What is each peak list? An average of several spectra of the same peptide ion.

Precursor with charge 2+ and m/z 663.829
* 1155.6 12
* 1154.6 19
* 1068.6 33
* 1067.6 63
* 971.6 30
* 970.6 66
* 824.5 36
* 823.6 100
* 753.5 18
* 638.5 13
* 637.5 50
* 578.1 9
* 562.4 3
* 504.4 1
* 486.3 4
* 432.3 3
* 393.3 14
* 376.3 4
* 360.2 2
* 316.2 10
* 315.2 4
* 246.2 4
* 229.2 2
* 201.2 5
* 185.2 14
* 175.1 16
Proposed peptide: TASPFADMLAFR
How sure: confident, 98%
Mods: none
Molecular formula: C60H91N15O17S
Calculated monoisotopic mass: 1325.6438 Da
Cleavages seen: 7 of 11
Explained peaks: 175.1 = y1+; 393.3 = y3+; 637.5 = y5+; 823.6 = y7+; 970.6 = y8+; 1067.6 = y9+; 1154.6 = y10+; 578.1 = y10++; 504.4 = b5+; 376.3 = y3-NH3+; 486.3 = b5-H2O+; 638.5 = y5+ iso1; 824.5 = y7+ iso1; 971.6 = y8+ iso1; 1068.6 = y9+ iso1; 1155.6 = y10+ iso1

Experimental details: Derived from Zea mays. Which fragmentation method? HCD. Fragments were measured at unit resolution, so match them within 0.5 m/z.